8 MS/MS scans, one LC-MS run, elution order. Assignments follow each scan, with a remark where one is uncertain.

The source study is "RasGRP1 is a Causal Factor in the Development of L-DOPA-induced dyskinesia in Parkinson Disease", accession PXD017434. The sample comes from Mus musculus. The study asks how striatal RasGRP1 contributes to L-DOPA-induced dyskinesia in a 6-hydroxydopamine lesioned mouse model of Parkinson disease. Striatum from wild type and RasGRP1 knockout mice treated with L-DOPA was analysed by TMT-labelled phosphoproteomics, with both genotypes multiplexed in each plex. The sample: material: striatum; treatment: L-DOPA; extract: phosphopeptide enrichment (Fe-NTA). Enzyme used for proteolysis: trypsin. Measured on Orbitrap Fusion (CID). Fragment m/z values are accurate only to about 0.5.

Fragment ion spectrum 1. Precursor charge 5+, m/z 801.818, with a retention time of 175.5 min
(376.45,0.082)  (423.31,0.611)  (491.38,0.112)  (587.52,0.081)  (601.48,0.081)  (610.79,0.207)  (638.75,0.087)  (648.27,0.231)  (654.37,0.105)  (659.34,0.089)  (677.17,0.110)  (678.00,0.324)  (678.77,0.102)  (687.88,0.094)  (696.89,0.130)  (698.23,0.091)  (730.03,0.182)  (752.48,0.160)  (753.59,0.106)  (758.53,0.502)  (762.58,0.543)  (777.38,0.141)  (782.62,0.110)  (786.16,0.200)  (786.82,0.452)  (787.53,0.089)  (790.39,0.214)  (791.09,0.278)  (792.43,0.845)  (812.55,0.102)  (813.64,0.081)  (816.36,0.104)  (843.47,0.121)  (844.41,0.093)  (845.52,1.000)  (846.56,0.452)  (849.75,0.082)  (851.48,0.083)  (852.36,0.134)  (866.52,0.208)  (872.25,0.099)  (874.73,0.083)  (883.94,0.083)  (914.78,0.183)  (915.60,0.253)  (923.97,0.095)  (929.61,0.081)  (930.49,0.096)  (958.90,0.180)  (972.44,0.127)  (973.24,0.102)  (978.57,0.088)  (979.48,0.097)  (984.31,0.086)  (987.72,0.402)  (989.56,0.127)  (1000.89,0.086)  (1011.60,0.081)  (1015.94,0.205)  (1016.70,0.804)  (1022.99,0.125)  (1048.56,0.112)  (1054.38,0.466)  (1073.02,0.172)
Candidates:
* [+229.1629]-VPLSRS[+79.9663]PQAQDTLGSLAGGQTGC[+57.0215]TIQLLPEQDK[+229.1629] as its M+1 isotope [50%]
* [+229.1629]-VPLSRSPQAQDTLGS[+79.9663]LAGGQTGC[+57.0215]TIQLLPEQDK[+229.1629] as its M+1 isotope [25%]
* [+229.1629]-VPLSRSPQAQDT[+79.9663]LGSLAGGQTGC[+57.0215]TIQLLPEQDK[+229.1629] as its M+1 isotope [10%]
* [+229.1629]-VPLS[+79.9663]RSPQAQDTLGSLAGGQTGC[+57.0215]TIQLLPEQDK[+229.1629] as its M+1 isotope [10%]
Source protein: Microtubule-associated protein 1A (Map1a, Q9QYR6); Species: Mus musculus
Annotated peaks under the best match: 376.45 y1, 423.31 y5++, 491.38 y2, 782.62 b5, 845.52 y5, 846.56 y5 M+1, 851.48 b6-H3PO4, 923.97 b15++, 987.72 y16++, 1015.94 b17++, 1022.99 y17++, 1073.02 b19++

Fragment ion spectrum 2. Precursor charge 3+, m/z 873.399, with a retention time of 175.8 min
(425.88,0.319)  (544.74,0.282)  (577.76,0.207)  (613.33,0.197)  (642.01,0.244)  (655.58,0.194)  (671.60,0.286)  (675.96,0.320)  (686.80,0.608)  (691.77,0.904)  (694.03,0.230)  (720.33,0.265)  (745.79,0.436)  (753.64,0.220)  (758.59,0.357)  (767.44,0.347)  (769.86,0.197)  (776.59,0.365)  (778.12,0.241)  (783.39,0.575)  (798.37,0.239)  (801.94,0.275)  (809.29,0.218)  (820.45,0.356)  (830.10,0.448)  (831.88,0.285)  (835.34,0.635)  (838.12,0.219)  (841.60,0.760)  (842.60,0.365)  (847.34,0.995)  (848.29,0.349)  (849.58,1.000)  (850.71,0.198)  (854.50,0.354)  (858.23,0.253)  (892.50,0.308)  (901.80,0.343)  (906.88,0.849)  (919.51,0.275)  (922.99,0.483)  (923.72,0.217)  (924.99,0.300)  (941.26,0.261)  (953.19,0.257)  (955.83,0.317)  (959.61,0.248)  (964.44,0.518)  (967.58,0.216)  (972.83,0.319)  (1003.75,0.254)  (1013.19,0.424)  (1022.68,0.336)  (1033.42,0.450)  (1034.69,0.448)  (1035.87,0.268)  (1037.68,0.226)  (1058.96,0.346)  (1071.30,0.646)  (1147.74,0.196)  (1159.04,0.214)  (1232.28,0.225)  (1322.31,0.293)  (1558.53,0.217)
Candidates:
* [+229.1629]-ESC[+57.0215]PM[+15.9949]TWASPYIQEVC[+57.0215]GNSR as its M+1 isotope [40%]
Annotated peaks: 613.33 y10++, 835.34 b12++, 1013.19 b15++

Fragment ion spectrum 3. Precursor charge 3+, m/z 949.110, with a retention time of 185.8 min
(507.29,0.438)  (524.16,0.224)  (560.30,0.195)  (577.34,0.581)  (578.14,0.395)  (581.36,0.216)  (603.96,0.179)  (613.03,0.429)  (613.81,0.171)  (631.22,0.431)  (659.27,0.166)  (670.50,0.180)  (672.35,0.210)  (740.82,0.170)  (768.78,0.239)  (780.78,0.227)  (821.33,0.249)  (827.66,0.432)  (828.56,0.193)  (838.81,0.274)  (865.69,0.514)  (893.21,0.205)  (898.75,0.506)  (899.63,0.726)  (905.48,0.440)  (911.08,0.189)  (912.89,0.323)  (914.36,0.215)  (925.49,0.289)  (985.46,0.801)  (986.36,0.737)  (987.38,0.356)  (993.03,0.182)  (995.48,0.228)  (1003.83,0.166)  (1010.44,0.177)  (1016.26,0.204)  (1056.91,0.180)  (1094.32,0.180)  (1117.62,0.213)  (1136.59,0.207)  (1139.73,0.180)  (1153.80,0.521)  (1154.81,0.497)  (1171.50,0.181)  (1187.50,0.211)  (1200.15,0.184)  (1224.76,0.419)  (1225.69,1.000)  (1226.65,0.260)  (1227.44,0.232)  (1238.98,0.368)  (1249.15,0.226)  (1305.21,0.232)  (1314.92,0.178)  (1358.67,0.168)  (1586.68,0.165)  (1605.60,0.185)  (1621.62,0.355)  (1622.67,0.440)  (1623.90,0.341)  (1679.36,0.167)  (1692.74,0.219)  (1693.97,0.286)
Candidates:
* [+229.1629]-ASTAAPVASPAAPSPGSSGGGGFFS[+79.9663]SLSN [25%]
* [+229.1629]-ASTAAPVASPAAPSPGSSGGGGFFSS[+79.9663]LSN [20%]
* [+229.1629]-ASTAAPVASPAAPSPGSSGGGGFFSSLS[+79.9663]N [20%]
* [+229.1629]-ASTAAPVASPAAPS[+79.9663]PGSSGGGGFFSSLSN [15%]
Annotated peaks under the best match: 560.30 b4, 631.22 b5, 827.66 b7, 828.56 b7 M+1, 898.75 b8, 985.46 b9, 995.48 y9, 1056.91 b23++, 1153.80 b11, 1224.76 b12, 1621.62 y17, 1622.67 y17 M+1, 1692.74 y18

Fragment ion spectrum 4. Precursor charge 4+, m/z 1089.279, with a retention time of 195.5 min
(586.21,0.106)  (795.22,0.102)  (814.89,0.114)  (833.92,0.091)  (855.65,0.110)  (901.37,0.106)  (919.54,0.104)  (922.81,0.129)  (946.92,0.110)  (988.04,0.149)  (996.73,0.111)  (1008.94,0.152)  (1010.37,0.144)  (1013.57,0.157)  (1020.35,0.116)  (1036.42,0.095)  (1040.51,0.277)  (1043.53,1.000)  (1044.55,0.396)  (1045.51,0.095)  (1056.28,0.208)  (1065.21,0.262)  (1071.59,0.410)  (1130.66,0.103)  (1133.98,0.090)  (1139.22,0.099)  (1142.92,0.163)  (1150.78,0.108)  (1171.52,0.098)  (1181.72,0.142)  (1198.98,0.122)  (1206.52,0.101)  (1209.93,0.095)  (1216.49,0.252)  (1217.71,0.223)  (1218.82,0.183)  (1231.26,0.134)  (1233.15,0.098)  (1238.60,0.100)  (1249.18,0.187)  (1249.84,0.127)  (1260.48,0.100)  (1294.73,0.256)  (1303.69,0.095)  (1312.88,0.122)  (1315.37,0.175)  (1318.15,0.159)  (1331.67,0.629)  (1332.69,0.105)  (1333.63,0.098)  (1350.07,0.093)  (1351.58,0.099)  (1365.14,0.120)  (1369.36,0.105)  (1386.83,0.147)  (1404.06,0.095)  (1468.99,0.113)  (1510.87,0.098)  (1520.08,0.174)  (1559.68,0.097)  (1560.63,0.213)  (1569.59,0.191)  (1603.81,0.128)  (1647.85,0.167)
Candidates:
* [+229.1629]-SSQGS[+79.9663]SMEIDPQATEPGQLRPDDSLTVSSPFAAAIAGAVR as its M+1 isotope [25%]
* [+229.1629]-SSQGSS[+79.9663]MEIDPQATEPGQLRPDDSLTVSSPFAAAIAGAVR as its M+1 isotope [25%]
* [+229.1629]-SS[+79.9663]QGSSMEIDPQATEPGQLRPDDSLTVSSPFAAAIAGAVR as its M+1 isotope [25%]
* [+229.1629]-S[+79.9663]SQGSSMEIDPQATEPGQLRPDDSLTVSSPFAAAIAGAVR as its M+1 isotope [10%]
Source protein: SH3 and multiple ankyrin repeat domains protein 2 (Shank2, Q80Z38); Species: Mus musculus
Annotated peaks under the best match: 586.21 y6, 1043.53 y11, 1044.55 y11 M+1, 1130.66 y12, 1216.49 b9, 1331.67 b10, 1332.69 b10 M+1, 1468.99 b25++, 1520.08 b27-H3PO4++, 1569.59 y31++

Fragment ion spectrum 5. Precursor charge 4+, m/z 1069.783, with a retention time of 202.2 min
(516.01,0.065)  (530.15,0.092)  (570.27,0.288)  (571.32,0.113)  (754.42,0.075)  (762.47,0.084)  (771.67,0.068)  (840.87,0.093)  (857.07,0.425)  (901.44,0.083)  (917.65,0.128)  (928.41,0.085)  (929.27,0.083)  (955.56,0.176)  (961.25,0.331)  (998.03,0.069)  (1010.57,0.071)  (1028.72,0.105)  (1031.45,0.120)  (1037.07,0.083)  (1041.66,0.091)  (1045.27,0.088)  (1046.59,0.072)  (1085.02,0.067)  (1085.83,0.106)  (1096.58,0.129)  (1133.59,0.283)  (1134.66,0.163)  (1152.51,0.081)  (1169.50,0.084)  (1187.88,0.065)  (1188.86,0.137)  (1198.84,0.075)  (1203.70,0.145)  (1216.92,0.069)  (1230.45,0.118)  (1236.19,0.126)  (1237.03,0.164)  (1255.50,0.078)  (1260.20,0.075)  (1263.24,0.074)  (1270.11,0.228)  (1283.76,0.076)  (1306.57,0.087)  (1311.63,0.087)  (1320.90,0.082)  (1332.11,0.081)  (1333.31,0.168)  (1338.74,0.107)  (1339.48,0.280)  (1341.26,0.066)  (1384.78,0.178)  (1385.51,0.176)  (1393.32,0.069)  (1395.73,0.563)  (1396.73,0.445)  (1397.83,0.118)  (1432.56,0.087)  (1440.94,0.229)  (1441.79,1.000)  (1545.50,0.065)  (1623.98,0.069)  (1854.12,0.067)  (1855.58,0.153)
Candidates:
* [+229.1629]-SQQQK[+229.1629]PEEEAVSSSQS[+79.9663]PTATEIPGPLGSGLM[+15.9949]PPLPF [45%]
* [+229.1629]-SQQQK[+229.1629]PEEEAVSSS[+79.9663]QSPTATEIPGPLGSGLM[+15.9949]PPLPF [10%]
* [+229.1629]-SQQQK[+229.1629]PEEEAVSS[+79.9663]SQSPTATEIPGPLGSGLM[+15.9949]PPLPF [10%]
* [+229.1629]-SQQQK[+229.1629]PEEEAVS[+79.9663]SSQSPTATEIPGPLGSGLM[+15.9949]PPLPF [10%]
Annotated peaks under the best match: 530.15 b5++, 570.27 y5, 571.32 y5 M+1, 857.07 b11++, 1031.45 y10, 1041.66 b5-NH3, 1045.27 prec-H3PO4++++, 1270.11 b19++, 1311.63 b20-NH3++ or b20-H2O++, 1384.78 b21++, 1395.73 y14, 1396.73 y14 M+1, 1440.94 b23-H3PO4++ or b22++

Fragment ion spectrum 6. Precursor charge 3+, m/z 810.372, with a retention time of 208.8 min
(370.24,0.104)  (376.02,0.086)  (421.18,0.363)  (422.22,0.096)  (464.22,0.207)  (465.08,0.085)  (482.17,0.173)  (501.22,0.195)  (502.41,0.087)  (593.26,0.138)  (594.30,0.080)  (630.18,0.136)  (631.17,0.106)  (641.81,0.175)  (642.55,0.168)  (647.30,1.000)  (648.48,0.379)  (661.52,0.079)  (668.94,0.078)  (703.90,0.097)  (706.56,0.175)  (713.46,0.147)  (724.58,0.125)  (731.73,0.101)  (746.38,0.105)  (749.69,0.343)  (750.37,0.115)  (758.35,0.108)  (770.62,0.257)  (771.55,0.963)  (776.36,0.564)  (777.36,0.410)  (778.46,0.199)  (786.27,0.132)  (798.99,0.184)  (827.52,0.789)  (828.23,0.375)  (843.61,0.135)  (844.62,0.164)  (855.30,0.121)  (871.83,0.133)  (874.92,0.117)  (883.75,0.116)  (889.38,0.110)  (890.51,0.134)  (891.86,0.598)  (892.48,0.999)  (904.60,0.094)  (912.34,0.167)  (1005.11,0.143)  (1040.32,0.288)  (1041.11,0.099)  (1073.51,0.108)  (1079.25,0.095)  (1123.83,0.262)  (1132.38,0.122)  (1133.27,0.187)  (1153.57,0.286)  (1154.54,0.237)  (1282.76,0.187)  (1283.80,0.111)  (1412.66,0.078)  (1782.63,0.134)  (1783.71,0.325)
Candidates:
* [+229.1629]-ASS[+79.9663]PPYGALEEELEPEPSAF [50%]
* [+229.1629]-ASSPPY[+79.9663]GALEEELEPEPSAF [30%]
* [+229.1629]-AS[+79.9663]SPPYGALEEELEPEPSAF [15%]
Source protein: Spermatogenesis-associated protein 2-like protein (Spata2l, Q8BNN1); Species: Mus musculus
Annotated peaks under the best match: 370.24 b2-H2O, 421.18 y4, 422.22 y4 M+1, 641.81 b10++, 647.30 y6, 648.48 y6 M+1, 706.56 b11++, 758.35 y7-H2O, 776.36 y7, 827.52 b13++, 889.38 y8, 891.86 b14++, 912.34 b6, 1005.11 b16++, 1132.38 b19++, 1153.57 b9, 1154.54 b9 M+1

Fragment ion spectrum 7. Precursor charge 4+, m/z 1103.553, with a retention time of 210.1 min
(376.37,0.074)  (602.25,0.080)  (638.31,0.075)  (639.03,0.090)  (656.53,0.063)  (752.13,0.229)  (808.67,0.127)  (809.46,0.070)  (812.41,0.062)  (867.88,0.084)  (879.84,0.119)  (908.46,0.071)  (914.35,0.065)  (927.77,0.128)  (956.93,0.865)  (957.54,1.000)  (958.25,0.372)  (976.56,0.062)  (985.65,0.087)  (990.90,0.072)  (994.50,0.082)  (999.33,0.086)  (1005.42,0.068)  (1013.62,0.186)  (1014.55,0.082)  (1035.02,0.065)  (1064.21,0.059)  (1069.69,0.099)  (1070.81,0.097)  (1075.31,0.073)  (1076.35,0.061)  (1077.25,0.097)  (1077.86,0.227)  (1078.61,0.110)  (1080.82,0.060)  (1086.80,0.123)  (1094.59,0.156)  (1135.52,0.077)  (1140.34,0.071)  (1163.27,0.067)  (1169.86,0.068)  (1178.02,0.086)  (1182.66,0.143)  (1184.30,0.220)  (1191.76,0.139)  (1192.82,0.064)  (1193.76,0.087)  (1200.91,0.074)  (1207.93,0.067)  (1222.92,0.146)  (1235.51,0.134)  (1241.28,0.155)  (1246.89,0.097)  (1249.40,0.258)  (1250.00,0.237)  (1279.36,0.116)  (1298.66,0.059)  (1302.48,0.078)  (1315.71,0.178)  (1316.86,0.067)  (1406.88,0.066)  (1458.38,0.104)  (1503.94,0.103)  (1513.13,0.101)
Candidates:
* [+229.1629]-S[+79.9663]PQGLSDTGYSS[+79.9663]DGISGSLGEIPSLIPSDEK[+229.1629]DLLK[+229.1629] as its M+1 isotope [15%]
* [+229.1629]-S[+79.9663]PQGLSDTGYS[+79.9663]SDGISGSLGEIPSLIPSDEK[+229.1629]DLLK[+229.1629] as its M+1 isotope [10%]
* [+229.1629]-S[+79.9663]PQGLS[+79.9663]DTGYSSDGISGSLGEIPSLIPSDEK[+229.1629]DLLK[+229.1629] as its M+1 isotope [10%]
* [+229.1629]-S[+79.9663]PQGLSDTGYSSDGIS[+79.9663]GSLGEIPSLIPSDEK[+229.1629]DLLK[+229.1629] as its M+1 isotope [5%]
Annotated peaks under the best match: 376.37 y1, 752.13 y9++, 808.67 y10++, 908.46 y12++, 957.54 y13++, 976.56 b7-H2O, 990.90 b17-H2O++, 994.50 b7 or b18-H3PO4++, 1013.62 y14++, 1135.52 b9-NH3, 1163.27 y17++, 1178.02 y29+++, 1235.51 y19++, 1250.00 b22++, 1315.71 b10, 1316.86 b10 M+1

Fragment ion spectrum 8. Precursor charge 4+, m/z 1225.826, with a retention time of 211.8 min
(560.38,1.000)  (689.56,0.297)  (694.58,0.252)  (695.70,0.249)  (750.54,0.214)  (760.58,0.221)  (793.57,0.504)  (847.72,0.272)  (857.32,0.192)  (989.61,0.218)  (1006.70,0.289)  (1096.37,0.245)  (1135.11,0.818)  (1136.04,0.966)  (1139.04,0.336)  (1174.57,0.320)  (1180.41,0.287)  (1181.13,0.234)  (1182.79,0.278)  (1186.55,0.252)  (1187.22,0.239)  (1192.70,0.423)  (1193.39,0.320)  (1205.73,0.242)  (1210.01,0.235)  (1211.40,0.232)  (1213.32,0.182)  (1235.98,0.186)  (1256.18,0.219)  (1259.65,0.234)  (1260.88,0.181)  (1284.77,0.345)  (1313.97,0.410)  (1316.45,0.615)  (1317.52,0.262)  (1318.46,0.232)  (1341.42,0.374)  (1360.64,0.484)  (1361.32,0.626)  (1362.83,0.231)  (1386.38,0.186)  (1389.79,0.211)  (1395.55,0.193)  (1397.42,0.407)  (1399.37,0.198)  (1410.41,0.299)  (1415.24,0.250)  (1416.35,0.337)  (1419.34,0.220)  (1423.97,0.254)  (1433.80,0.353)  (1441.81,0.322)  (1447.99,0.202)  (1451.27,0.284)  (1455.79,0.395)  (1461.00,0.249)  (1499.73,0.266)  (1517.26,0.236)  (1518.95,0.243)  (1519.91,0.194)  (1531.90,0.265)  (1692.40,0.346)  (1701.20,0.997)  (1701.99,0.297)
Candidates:
* [+229.1629]-FAMDVPVSELAETDENSDPQIIS[+79.9663]PYENVPSSSFFSAEPSK[+229.1629] as its M+1 isotope [75%]
* [+229.1629]-FAMDVPVSELAETDENSDPQIISPY[+79.9663]ENVPSSSFFSAEPSK[+229.1629] as its M+1 isotope [5%]
Annotated peaks under the best match: 560.38 y3, 689.56 y4, 694.58 b4, 750.54 y12++, 760.58 y5, 793.57 b5, 847.72 y6, 857.32 y14++, 989.61 b7, 1135.11 y18++, 1205.73 b9, 1259.65 b21++, 1316.45 b22++, 1360.64 y22++, 1389.79 b11, 1399.37 b24-H3PO4++, 1499.73 y12, 1518.95 b12 or y25++, 1701.20 b28++